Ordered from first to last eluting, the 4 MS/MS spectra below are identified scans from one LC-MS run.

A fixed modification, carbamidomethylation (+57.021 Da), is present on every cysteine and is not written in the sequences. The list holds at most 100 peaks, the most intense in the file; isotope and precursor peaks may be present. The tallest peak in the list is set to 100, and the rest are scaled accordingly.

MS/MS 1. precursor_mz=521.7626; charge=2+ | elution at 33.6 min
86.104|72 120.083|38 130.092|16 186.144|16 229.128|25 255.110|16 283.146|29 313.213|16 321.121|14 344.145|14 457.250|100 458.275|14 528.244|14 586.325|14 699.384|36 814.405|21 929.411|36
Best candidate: LDDLEPNAR
Estimated probability: 90%
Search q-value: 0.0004; From protein: Adenylosuccinate synthetase (purA, Q9ZMI1); Location: 374-382; Order not shown by the fragments: L1-D2, L4-E5, P6-R9
Labelled peaks: 229.13 y4^2, 344.15 b3, 457.25 y4, 699.38 y6, 814.41 y7

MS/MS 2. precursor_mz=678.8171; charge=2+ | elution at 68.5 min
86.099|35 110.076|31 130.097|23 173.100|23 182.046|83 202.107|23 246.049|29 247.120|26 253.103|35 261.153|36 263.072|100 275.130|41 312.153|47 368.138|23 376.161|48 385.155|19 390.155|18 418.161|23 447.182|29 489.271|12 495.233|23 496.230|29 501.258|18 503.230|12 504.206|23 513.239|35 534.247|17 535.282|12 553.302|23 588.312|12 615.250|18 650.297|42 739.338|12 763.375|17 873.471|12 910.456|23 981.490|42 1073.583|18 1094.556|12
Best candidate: DM(+15.99)LAFIHHDNK
Estimated probability: 90%
Competing matches: DM(+15.99)LAFIHHNDK, probability 5%
More than one sequence is compatible with the scan.
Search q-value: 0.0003; From protein: Fumarate reductase flavoprotein subunit (frdA, O06913); Location: 180-190; Order not shown by the fragments: D1-M2, H8-D9, N10-K11
Labelled peaks, taking the likeliest candidate: 86.10 immonium L/I, 261.15 y2, 263.07 b2, 312.15 b3-CH4SO, 376.16 b3, 447.18 b4, 495.23 y4-H2O, 503.23 internal-IHHD, 513.24 y4, 650.30 y5, 763.38 y6, 910.46 y7, 981.49 y8, 1094.56 y9

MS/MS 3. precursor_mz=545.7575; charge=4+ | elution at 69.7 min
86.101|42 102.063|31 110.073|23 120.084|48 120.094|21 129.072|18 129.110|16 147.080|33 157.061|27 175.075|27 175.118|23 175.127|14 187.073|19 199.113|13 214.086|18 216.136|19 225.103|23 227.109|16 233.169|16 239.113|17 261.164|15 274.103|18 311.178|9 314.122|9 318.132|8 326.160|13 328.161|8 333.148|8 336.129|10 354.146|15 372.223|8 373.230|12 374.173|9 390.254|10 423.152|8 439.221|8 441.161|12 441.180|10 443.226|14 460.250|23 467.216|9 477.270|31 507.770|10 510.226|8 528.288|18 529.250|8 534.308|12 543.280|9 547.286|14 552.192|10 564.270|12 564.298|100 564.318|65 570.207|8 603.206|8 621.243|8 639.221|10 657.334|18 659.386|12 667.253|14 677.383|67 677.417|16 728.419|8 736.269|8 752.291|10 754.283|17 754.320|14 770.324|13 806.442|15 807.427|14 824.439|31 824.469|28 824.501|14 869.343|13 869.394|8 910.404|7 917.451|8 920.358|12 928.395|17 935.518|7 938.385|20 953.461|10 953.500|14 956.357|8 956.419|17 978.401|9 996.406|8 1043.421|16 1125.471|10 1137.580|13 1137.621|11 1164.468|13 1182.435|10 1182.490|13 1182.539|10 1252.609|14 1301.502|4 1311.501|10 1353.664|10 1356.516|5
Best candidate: SSGELESHTDSPEFISSSKR
Estimated probability: 90%
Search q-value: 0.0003; Order not shown by the fragments: S1-H8, S11-P12, S17-K19
Labelled peaks: 110.07 immonium H, 157.06 b2-H2O, 175.12 y1, 274.10 internal-SGE, 460.25 y4-NH3, 477.27 y4, 564.30 y5, 659.39 y6-H2O, 677.38 y6, 806.44 y7-H2O, 807.43 y7-NH3, 824.47 y7, 928.40 b9, 953.50 y8, 1043.42 b10, 1137.58 y10, 1252.61 y11, 1353.66 y12

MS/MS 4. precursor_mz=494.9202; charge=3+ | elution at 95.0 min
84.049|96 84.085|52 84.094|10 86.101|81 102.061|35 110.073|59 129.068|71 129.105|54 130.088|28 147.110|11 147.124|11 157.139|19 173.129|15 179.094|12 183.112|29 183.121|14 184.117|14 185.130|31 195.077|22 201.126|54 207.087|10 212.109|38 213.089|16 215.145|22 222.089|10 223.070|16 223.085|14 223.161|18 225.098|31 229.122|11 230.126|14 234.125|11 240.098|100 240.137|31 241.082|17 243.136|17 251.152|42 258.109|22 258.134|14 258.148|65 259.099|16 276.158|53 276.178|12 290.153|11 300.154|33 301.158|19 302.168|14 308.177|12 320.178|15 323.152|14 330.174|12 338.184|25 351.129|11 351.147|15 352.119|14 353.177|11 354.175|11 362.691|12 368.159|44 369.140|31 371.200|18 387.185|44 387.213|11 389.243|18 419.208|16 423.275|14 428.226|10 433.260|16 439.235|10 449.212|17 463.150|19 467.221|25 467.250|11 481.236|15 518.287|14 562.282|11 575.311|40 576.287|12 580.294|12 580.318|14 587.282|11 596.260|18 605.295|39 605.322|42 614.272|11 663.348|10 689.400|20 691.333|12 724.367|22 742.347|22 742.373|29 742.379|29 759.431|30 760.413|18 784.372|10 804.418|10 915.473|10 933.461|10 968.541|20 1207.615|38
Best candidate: EQQEILHSIEEK
Estimated probability: 99%
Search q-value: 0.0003; From protein: Na(+)/H(+) antiporter NhaA (nhaA, O26076); Location: 277-288; Order not shown by the fragments: E1-Q2, Q3-E4, I9-E10, E11-K12
Labelled peaks: 110.07 immonium H, 130.09 y1-NH3, 240.10 b2-H2O, 241.08 b2-NH3, 258.11 b2, 258.15 y2-H2O, 276.16 y2, 338.18 internal-LHS, 362.69 y6-H2O^2, 368.16 b3-H2O, 369.14 b3-NH3, 387.19 y3-H2O, 428.23 y7^2, 518.29 y4, 605.32 y5, 724.37 y6-H2O, 742.37 y6, 968.54 y8, 1207.62 b10

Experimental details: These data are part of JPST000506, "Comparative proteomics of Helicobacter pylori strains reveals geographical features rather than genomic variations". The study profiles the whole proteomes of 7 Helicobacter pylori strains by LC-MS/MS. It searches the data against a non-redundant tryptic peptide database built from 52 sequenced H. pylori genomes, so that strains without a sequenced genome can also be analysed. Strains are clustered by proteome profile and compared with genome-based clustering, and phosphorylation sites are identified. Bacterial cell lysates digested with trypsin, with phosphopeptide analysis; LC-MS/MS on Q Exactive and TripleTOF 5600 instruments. Recorded for this sample: organism: Helicobacter pylori. The proteins underwent trypsin digestion.